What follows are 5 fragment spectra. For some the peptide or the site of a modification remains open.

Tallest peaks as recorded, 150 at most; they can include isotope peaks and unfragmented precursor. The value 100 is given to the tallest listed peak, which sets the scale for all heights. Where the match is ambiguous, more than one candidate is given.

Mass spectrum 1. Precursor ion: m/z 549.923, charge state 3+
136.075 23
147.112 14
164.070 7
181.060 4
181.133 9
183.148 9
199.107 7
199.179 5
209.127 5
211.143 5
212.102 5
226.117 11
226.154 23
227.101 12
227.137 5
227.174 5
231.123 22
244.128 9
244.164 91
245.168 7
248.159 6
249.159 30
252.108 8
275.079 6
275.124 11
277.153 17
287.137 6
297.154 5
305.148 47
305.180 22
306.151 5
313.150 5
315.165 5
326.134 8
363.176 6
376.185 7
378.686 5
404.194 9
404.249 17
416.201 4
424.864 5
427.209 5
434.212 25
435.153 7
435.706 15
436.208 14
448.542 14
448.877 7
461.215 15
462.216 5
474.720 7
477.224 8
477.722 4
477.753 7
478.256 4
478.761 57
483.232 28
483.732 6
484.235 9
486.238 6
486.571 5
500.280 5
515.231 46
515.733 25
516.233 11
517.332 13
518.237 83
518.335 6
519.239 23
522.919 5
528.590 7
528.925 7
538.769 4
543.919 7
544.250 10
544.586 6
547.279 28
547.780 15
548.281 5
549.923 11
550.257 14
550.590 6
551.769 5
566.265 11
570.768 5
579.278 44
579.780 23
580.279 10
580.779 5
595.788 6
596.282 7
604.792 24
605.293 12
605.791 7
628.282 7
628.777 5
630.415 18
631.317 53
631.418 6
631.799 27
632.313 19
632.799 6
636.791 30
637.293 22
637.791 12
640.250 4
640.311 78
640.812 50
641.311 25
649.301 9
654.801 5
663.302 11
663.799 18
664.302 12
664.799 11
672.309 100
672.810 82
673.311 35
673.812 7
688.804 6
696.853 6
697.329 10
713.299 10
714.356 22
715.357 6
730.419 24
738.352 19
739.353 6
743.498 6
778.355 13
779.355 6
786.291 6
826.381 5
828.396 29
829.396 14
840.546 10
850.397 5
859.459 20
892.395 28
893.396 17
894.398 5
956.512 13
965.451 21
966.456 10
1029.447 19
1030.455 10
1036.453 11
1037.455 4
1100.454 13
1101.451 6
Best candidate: [Formyl]-YIADKHNM[Oxidation]LGGC[Carbamidomethyl]PK (fair)
Explained peaks: imm Y (136.075) | y1 (147.112) | a1 (164.070) | y2-H2O (226.154) | y2-NH3 (227.137) | internal-DK (244.128) | y2 (244.164) | y2 isotope (245.168) | internal-HN (252.108) | internal-GGC[Carbamidomethyl] (275.079) | a2 (277.153) | b2-H2O (287.137) | b2 (305.148) | b2 isotope (306.151) | internal-ADK (315.165) | b3 (376.185) | b6++ (378.686) | y3 (404.194) | y11+++ (424.864) | b7++ (435.706) | b7++ isotope (436.208) | y12+++ (448.542) | y12+++ isotope (448.877) | y4 (461.215) | y4 isotope (462.216) | y9-CH4SO++ (483.232) | y9-CH4SO++ isotope (483.732) | y13+++ (486.238) | y13+++ isotope (486.571) | y9++ (515.231) | y9++ isotope (515.733) | y9++ 2nd isotope (516.233) | y5 (518.237) | y5 isotope (519.239) | precursor-CH4SO+++ (528.590) | precursor-CH4SO+++ isotope (528.925) | precursor-H2O+++ (543.919) | precursor-NH3+++ (544.250) | precursor-NH3+++ isotope (544.586) | y10-CH4SO++ (547.279) | y10-CH4SO++ isotope (547.780) | y10-CH4SO++ 2nd isotope (548.281) | precursor+++ (549.923) | precursor+++ isotope (550.257) | precursor+++ 2nd isotope (550.590) | y10-NH3++ (570.768) | y10++ (579.278) | y10++ isotope (579.780) | y10++ 2nd isotope (580.279) | y10++ 3rd isotope (580.779) | y11-CH4SO++ (604.792) | y11-CH4SO++ isotope (605.293) | y11-CH4SO++ 2nd isotope (605.791) | y11-NH3++ (628.282) | y6 (631.317) | y11++ (636.791) | y11++ isotope (637.293) | y11++ 2nd isotope (637.791) | y12-CH4SO++ (640.311) | y12-CH4SO++ isotope (640.812) | y12-CH4SO++ 2nd isotope (641.311) | y12-H2O++ (663.302) | y12-NH3++ (663.799) | y12-NH3++ isotope (664.302) | y12-NH3++ 2nd isotope (664.799) | y12++ (672.309) | y12++ isotope (672.810) | y12++ 2nd isotope (673.311) | y12++ 3rd isotope (673.812) | y7-CH4SO (714.356) | y7-CH4SO isotope (715.357) | b6-H2O (738.352) | b6-H2O isotope (739.353) | y7 (778.355) | y7 isotope (779.355) | y8-CH4SO (828.396) | y8-CH4SO isotope (829.396) | y8 (892.395) | y8 isotope (893.396) | y8 2nd isotope (894.398) | y9-CH4SO (965.451) | y9-CH4SO isotope (966.456) | y9 (1029.447) | y9 isotope (1030.455)

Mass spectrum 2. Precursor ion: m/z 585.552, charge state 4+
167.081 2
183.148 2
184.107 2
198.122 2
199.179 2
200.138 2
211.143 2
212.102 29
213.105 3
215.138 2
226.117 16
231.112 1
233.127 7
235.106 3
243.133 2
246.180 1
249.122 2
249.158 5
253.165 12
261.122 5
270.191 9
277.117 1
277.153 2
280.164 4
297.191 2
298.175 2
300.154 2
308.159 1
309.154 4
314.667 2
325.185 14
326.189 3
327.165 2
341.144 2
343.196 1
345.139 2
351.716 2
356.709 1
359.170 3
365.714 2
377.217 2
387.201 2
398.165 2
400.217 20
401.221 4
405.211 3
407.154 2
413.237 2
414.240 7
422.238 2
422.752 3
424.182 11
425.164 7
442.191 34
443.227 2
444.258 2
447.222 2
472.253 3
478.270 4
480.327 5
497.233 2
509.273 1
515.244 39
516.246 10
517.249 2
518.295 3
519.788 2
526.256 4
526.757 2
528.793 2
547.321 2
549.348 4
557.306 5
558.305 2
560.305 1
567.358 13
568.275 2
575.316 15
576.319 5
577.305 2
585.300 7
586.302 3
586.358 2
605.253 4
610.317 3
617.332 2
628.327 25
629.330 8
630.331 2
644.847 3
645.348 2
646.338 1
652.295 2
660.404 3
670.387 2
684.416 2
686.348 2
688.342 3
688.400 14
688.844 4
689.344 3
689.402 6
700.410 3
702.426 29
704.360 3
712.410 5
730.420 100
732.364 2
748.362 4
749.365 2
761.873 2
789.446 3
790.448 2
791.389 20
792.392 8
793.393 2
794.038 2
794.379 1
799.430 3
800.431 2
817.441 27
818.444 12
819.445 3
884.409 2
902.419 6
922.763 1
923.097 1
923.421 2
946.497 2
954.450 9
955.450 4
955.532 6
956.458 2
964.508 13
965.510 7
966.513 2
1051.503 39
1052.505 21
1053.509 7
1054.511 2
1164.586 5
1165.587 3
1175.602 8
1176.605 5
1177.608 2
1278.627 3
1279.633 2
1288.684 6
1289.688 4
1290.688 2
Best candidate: KFELGLEFPNLPYYIDGD[Dehydrated]VK (fair)
Explained peaks: internal-LP-CO (183.148) | internal-PN-CO (184.107) | internal-LP (211.143) | internal-PN (212.102) | internal-PN isotope (213.105) | internal-EL-CO (215.138) | internal-PY-CO (233.127) | internal-EL (243.133) | y2 (246.180) | y5-H2O++ (249.122) | internal-YI-CO (249.158) | internal-PY (261.122) | internal-FE (277.117) | internal-YI (277.153) | internal-ELG (300.154) | y6++ (314.667) | y3-H2O (325.185) | y3-H2O isotope (326.189) | y3 (343.196) | internal-FPN (359.170) | a3 (377.217) | b3-H2O (387.201) | y4 (400.217) | y4 isotope (401.221) | b3 (405.211) | internal-ELGL (413.237) | internal-PNLP (422.238) | internal-PYY (424.182) | internal-FELG (447.222) | internal-FPNL (472.253) | y5-H2O (497.233) | y5 (515.244) | y5 isotope (516.246) | y5 2nd isotope (517.249) | b4 (518.295) | y9++ (526.256) | y9++ isotope (526.757) | a5 (547.321) | b5-H2O (557.306) | b5-H2O isotope (558.305) | b5 (575.316) | b5 isotope (576.319) | internal-PNLPY (585.300) | internal-PNLPY isotope (586.302) | y6-H2O (610.317) | y6 (628.327) | y6 isotope (629.330) | y6 2nd isotope (630.331) | b11++ (644.847) | b11++ isotope (645.348) | internal-PYYID (652.295) | a6 (660.404) | b6-H2O (670.387) | y12++ (688.342) | b6 (688.400) | y12++ isotope (688.844) | y12++ 2nd isotope (689.344) | b6 isotope (689.402) | internal-PNLPYY (748.362) | internal-PNLPYY isotope (749.365) | y13++ (761.873) | a7 (789.446) | a7 isotope (790.448) | y7 (791.389) | y7 isotope (792.392) | y7 2nd isotope (793.393) | b7-H2O (799.430) | b7-H2O isotope (800.431) | b7 (817.441) | b7 isotope (818.444) | b7 2nd isotope (819.445) | b8-H2O (946.497) | y8 (954.450) | y8 isotope (955.450) | y8 2nd isotope (956.458) | b8 (964.508) | b8 isotope (965.510) | b8 2nd isotope (966.513) | y9 (1051.503) | y9 isotope (1052.505) | y9 2nd isotope (1053.509) | y9 3rd isotope (1054.511) | y10 (1164.586) | y10 isotope (1165.587) | b10 (1175.602) | b10 isotope (1176.605) | b10 2nd isotope (1177.608) | y11 (1278.627) | y11 isotope (1279.633) | b11 (1288.684) | b11 isotope (1289.688) | b11 2nd isotope (1290.688)

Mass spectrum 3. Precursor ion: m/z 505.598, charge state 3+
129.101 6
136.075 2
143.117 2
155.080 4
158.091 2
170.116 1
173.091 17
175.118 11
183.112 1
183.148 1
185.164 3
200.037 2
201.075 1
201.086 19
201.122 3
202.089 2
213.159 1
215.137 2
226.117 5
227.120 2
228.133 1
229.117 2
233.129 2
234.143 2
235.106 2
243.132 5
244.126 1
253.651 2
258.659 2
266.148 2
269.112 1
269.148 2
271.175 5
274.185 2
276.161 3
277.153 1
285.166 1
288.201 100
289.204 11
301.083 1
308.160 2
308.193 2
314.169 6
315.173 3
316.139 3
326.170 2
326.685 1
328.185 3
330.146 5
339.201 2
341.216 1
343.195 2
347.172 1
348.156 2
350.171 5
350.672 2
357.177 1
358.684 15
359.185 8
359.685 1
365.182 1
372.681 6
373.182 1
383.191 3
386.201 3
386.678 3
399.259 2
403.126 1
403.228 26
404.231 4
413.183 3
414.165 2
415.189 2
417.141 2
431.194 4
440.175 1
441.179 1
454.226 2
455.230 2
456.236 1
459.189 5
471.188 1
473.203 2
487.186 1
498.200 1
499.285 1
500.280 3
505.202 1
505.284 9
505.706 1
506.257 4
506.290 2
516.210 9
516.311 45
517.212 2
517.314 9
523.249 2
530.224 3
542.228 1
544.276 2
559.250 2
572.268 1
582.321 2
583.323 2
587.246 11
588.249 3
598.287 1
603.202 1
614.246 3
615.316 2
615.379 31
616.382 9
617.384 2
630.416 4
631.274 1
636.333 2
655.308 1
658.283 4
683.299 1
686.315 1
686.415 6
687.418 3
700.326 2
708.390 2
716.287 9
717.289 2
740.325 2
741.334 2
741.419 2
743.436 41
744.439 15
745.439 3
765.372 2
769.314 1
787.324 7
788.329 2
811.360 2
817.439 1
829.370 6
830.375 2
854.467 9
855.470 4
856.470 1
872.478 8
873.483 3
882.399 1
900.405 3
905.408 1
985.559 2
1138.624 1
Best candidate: AEIS[Dehydrated]M[Oxidation]LEGAVLDIR (good)
Explained peaks: y1-NH3 (158.091) | a2 (173.091) | y1 (175.118) | internal-IS[Dehydrated] (183.112) | internal-VL-CO (185.164) | b2 (201.086) | internal-LD-CO (201.122) | b2 isotope (202.089) | internal-VL (213.159) | internal-EI-CO (215.137) | internal-GAV (228.133) | internal-LD (229.117) | internal-EI (243.132) | y4++ (258.659) | y2-NH3 (271.175) | y2 (288.201) | y2 isotope (289.204) | y5++ (308.193) | b3 (314.169) | b3 isotope (315.173) | internal-VLD (328.185) | internal-IS[Dehydrated]M[Oxidation] (330.146) | internal-GAVL (341.216) | internal-EGAV (357.177) | b4-H2O (365.182) | b4 (383.191) | y3-NH3 (386.201) | y3 (403.228) | y3 isotope (404.231) | internal-EIS[Dehydrated]M[Oxidation] (459.189) | y4-NH3 (499.285) | y4 (516.311) | y4 isotope (517.314) | b5 (530.224) | y5 (615.379) | y5 isotope (616.382) | y5 2nd isotope (617.384) | y6 (686.415) | y6 isotope (687.418) | y7 (743.436) | y7 isotope (744.439) | y7 2nd isotope (745.439) | b8-CH4SO (765.372) | b8-H2O (811.360) | b8 (829.370) | b8 isotope (830.375) | y8-H2O (854.467) | y8-H2O isotope (855.470) | y8-H2O 2nd isotope (856.470) | y8 (872.478) | y8 isotope (873.483) | b9-H2O (882.399) | b9 (900.405) | y9 (985.559)

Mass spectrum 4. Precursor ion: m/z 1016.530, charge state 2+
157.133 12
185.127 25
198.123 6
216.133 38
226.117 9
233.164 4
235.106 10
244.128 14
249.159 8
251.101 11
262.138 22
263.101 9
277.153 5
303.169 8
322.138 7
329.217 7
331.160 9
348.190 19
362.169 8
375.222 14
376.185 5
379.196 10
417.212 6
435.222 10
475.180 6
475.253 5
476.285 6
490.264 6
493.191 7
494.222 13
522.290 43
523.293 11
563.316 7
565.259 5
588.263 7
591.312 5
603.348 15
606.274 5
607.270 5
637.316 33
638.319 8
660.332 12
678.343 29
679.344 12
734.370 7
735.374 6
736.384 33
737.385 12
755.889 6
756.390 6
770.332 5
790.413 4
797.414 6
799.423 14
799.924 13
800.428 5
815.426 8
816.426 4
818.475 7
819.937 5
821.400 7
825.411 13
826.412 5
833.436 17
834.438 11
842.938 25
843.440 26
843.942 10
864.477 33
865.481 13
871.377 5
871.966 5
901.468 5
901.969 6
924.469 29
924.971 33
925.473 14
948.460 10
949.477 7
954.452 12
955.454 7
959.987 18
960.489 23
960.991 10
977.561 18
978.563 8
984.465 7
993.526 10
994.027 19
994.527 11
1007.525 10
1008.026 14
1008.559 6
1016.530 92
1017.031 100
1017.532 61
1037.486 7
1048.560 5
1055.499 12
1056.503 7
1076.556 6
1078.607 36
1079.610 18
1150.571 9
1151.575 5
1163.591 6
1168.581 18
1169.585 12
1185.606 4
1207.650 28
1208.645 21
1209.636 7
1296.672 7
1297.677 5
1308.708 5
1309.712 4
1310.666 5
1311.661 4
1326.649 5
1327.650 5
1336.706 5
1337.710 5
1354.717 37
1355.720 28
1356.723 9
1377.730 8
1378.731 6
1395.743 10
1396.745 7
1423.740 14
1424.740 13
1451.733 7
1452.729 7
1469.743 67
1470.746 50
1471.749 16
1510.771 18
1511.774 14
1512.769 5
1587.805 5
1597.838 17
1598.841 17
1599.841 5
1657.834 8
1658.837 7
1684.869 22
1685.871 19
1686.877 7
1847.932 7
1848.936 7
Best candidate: IAYSKDFETLKVDFLS[Formyl]K (good)
Explained peaks: a2 (157.133) | b2 (185.127) | internal-SK-H2O (198.123) | internal-SK (216.133) | internal-AY (235.106) | y2-H2O (244.128) | internal-YS (251.101) | y2 (262.138) | internal-DF (263.101) | internal-AYS (322.138) | internal-SKD (331.160) | b3 (348.190) | internal-VDF (362.169) | y3 (375.222) | internal-DFL (376.185) | internal-YSK (379.196) | b4-H2O (417.212) | b4 (435.222) | internal-VDFL (475.253) | internal-KVDF (490.264) | internal-DFET (493.191) | internal-YSKD (494.222) | y4 (522.290) | y4 isotope (523.293) | b5 (563.316) | y5 (637.316) | y5 isotope (638.319) | b6-H2O (660.332) | b6 (678.343) | b6 isotope (679.344) | y6 (736.384) | y6 isotope (737.385) | b13++ (755.889) | b13++ isotope (756.390) | y13-H2O++ (790.413) | a7 (797.414) | y13++ (799.423) | y13++ isotope (799.924) | y13++ 2nd isotope (800.428) | b7 (825.411) | b7 isotope (826.412) | y14++ (842.938) | y14++ isotope (843.440) | y14++ 2nd isotope (843.942) | y7 (864.477) | y7 isotope (865.481) | y15++ (924.469) | y15++ isotope (924.971) | y15++ 2nd isotope (925.473) | b8 (954.452) | b8 isotope (955.454) | y16++ (959.987) | y16++ isotope (960.489) | y16++ 2nd isotope (960.991) | y8 (977.561) | y8 isotope (978.563) | precursor-H2O++ (1007.525) | precursor-NH3++ (1008.026) | precursor++ (1016.530) | precursor++ isotope (1017.031) | precursor++ 2nd isotope (1017.532) | b9-H2O (1037.486) | b9 (1055.499) | b9 isotope (1056.503) | y9 (1078.607) | y9 isotope (1079.610) | b10-H2O (1150.571) | b10-H2O isotope (1151.575) | b10 (1168.581) | b10 isotope (1169.585) | y10 (1207.650) | y10 isotope (1208.645) | b11 (1296.672) | b11 isotope (1297.677) | y11-H2O (1336.706) | y11-H2O isotope (1337.710) | y11 (1354.717) | y11 isotope (1355.720) | y11 2nd isotope (1356.723) | b12-H2O (1377.730) | b12-H2O isotope (1378.731) | b12 (1395.743) | b12 isotope (1396.745) | y12-H2O (1451.733) | y12-NH3 (1452.729) | y12 (1469.743) | y12 isotope (1470.746) | y12 2nd isotope (1471.749) | b13 (1510.771) | b13 isotope (1511.774) | b13 2nd isotope (1512.769) | y13 (1597.838) | y13 isotope (1598.841) | y13 2nd isotope (1599.841) | b14 (1657.834) | b14 isotope (1658.837) | y14 (1684.869) | y14 isotope (1685.871) | y14 2nd isotope (1686.877) | y15 (1847.932) | y15 isotope (1848.936)

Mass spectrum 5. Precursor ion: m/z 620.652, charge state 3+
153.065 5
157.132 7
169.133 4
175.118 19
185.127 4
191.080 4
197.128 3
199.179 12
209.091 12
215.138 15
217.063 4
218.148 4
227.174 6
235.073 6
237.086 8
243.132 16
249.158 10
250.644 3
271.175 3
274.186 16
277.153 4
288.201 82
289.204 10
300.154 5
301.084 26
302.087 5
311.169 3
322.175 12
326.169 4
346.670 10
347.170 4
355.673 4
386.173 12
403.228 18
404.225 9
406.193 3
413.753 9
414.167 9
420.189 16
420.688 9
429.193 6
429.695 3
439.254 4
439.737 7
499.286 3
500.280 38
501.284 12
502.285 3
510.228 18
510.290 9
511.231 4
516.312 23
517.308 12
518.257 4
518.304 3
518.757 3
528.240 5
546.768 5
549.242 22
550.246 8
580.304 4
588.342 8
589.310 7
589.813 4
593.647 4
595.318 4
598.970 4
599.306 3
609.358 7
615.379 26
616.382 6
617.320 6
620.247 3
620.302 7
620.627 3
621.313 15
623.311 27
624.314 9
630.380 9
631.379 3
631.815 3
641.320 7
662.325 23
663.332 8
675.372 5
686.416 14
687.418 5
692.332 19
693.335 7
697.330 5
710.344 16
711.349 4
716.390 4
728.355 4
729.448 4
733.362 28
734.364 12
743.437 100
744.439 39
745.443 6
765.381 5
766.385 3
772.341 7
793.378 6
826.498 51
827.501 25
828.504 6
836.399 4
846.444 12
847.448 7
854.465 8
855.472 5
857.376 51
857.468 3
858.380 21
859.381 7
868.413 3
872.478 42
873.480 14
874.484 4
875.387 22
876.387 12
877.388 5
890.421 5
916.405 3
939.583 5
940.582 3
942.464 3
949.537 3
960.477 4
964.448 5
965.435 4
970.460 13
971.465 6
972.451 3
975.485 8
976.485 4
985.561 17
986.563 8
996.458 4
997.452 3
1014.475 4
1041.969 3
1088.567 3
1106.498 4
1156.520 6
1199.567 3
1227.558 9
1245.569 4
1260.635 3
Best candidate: [Acetyl]-ERAEISM[Oxidation]LEGAVLDIR (tentative)
Explained peaks: y1 (175.118) | internal-EI-CO (215.138) | internal-SM[Oxidation]-H2O (217.063) | internal-SM[Oxidation] (235.073) | internal-EI (243.132) | y2-NH3 (271.175) | y2 (288.201) | y2 isotope (289.204) | internal-LEG (300.154) | b6-H2O++ (355.673) | y3 (403.228) | b7-H2O++ (429.193) | b7-H2O++ isotope (429.695) | y4-NH3 (499.286) | b4-H2O (510.228) | b4-H2O isotope (511.231) | y4 (516.312) | b4 (528.240) | y5 (615.379) | y5 isotope (616.382) | b5-H2O (623.311) | b5-H2O isotope (624.314) | b5 (641.320) | y6 (686.416) | y6 isotope (687.418) | b6-H2O (710.344) | b6-H2O isotope (711.349) | b6 (728.355) | y7 (743.437) | y7 isotope (744.439) | y7 2nd isotope (745.443) | y8-H2O (854.465) | y8-H2O isotope (855.472) | b7-H2O (857.376) | b7-H2O isotope (858.380) | b7-H2O 2nd isotope (859.381) | y8 (872.478) | y8 isotope (873.480) | y8 2nd isotope (874.484) | b7 (875.387) | b7 isotope (876.387) | b7 2nd isotope (877.388) | b8-H2O (970.460) | b8-H2O isotope (971.465) | y9 (985.561) | y9 isotope (986.563) | b10-H2O (1156.520) | b11-H2O (1227.558) | b11 (1245.569)

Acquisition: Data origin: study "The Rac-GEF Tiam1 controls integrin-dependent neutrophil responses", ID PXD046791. Sample origin: Mus musculus. The study asks how the Rac-GEF Tiam1 controls neutrophil adhesion, migration and effector responses. Proteins binding nucleotide-free GST-Rac1-G15A were pulled down from fMLP-stimulated wild type and Tiam1 knockout mouse neutrophils and identified by mass spectrometry. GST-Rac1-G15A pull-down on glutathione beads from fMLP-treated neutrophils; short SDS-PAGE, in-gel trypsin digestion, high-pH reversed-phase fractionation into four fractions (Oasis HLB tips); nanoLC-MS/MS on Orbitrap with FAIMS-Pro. Sample conditions: material: neutrophils; treatment: fMLP; bait GST-Rac1-G15A; extract: GST-Rac1-G15A pull-down, high-pH reversed-phase fractions. Cleavage enzyme: trypsin. Spectra were recorded on Orbitrap Fusion Lumos using HCD fragmentation.